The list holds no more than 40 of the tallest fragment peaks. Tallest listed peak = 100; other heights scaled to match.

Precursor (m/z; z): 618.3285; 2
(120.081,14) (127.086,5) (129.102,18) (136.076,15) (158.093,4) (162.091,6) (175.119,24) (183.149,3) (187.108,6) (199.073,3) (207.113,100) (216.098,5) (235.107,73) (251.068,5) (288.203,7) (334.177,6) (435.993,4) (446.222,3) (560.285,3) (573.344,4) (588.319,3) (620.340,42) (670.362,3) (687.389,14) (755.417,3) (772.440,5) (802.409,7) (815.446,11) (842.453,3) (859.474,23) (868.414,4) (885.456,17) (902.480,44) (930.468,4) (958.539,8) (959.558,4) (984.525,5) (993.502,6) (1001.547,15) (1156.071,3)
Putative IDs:
1. SFVSQNNK[+43.0058]LR, probability 0.90
PTMs: carbamylation on K8
Chemical formula: C52H86N18O17
Cleavages seen: 7 of 9
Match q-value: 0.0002
From protein: Anthranilate synthase component 1 (trpE, A0A918PX75)
Precursor neutral mass: 1234.642 Da
Assigned peaks:
  120.081 imm(F)
  158.093 y(1)-NH3
  175.119 y(1)
  187.108 int VS
  207.113 a(2)
  216.098 int SQ
  235.107 b(2)
  288.203 y(2)
  334.177 b(3)
  573.344 y(4)
  670.362 y(5)-NH3
  687.389 y(5)
  815.446 y(6)
  885.456 y(7)-NH3
  902.480 y(7)
  984.525 y(8)-NH3
  1001.547 y(8)

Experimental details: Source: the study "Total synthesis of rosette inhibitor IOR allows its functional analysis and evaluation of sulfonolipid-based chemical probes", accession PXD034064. Digestion of the proteins employed trypsin.